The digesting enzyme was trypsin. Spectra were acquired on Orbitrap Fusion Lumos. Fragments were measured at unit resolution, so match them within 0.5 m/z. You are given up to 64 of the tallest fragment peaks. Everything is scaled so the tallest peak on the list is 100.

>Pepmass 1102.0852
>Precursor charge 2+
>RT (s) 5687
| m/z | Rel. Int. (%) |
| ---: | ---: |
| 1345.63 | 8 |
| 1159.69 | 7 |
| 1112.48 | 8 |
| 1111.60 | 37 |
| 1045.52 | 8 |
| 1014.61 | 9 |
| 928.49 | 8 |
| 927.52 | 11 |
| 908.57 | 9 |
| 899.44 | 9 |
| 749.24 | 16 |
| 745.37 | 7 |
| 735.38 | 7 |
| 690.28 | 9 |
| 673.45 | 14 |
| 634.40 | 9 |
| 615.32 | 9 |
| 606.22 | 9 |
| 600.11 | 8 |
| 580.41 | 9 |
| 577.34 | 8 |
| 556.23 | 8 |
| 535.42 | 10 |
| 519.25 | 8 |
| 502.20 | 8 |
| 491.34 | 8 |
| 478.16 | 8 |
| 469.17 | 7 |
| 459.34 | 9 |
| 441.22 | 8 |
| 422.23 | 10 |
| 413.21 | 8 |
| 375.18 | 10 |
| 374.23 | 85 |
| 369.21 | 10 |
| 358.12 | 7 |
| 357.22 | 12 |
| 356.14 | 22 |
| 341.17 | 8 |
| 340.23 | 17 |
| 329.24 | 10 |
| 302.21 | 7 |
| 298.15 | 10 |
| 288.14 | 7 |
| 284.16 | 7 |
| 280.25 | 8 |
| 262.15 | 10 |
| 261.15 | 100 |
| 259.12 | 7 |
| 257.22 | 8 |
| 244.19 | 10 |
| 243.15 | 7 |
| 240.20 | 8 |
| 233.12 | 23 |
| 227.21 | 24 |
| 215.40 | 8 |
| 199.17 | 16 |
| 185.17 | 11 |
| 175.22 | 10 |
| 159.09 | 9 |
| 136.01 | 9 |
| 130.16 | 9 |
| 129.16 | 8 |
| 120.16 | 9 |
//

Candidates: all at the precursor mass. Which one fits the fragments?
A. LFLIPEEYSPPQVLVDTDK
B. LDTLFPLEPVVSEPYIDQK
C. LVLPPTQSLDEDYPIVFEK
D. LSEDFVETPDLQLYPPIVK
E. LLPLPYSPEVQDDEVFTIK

A fits best. Matched ions (b and y): 10 for A, 1 for B, 2 for C, 2 for D and 2 for E.

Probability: 99%
Peak annotations: 120.16 [Imm-F], 129.16 [y1-H2O], 130.16 [y1-NH3], 136.01 [Imm-Y], 233.12 [a2], 243.15 [b2-H2O], 261.15 [b2], 262.15 [y2], 356.14 [b3-H2O], 374.23 [b3], 375.18 [b3 13C], 459.34 [a4], 469.17 [b4-H2O], 478.16 [y4], 577.34 [y5], 690.28 [y6], 899.44 [y8-H2O], 1014.61 [y9], 1045.52 [y18^2+], 1111.60 [y10], 1112.48 [y10 13C]